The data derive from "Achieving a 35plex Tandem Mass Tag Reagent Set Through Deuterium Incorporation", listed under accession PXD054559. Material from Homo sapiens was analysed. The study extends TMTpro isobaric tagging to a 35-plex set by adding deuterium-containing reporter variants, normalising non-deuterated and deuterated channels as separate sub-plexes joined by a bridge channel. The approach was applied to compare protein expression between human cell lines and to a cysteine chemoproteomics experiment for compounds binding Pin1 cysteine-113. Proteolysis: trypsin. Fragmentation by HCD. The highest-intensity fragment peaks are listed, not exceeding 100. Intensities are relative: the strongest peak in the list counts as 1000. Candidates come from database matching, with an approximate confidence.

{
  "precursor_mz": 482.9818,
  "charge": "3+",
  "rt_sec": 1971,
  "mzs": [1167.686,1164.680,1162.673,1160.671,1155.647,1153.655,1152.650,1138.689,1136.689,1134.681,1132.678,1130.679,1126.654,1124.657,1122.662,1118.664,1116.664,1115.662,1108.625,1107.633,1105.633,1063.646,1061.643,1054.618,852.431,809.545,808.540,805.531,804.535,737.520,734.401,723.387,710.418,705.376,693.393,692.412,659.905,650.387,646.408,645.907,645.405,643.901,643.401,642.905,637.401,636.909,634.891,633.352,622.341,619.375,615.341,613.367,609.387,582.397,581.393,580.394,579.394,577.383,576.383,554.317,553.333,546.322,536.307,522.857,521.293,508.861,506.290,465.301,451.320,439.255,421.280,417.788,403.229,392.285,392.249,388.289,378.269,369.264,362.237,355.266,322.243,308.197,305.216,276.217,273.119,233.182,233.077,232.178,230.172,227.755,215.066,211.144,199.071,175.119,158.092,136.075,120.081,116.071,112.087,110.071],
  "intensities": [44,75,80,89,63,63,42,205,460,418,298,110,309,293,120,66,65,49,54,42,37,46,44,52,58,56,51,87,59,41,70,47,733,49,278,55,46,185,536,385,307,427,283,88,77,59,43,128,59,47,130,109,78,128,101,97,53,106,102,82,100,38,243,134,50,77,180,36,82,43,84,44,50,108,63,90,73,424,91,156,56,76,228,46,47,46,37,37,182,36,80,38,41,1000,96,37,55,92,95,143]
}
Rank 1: [TMTpro]-K[TMTpro]PPLLDR (more likely than not); alternatively [TMTpro]-K[TMTpro]PPLIDR (less likely)
I/L variants: identical fragment masses.
Measured neutral mass: 1445.924 Da
Peak identities, taking the likeliest candidate:
- 175.119: y1
- 403.229: y3
- 613.367: y5
- 710.418: y6
- 737.520: b1
- 369.264: b1(2+)
- 417.788: b2(2+)
- 522.857: b4(2+)
- 579.394: b5(2+)
- 636.909: b6(2+)
- 158.092: y1-NH3
- 273.119: y2-NH3
- 692.412: y6-H2O
- 693.393: y6-NH3
- 308.197: internal PPL
- 421.280: internal PPLL
- 439.255: internal PLLD
- 536.307: internal PPLLD
- 112.087: imm(R-NH3)
- 305.216: intact tag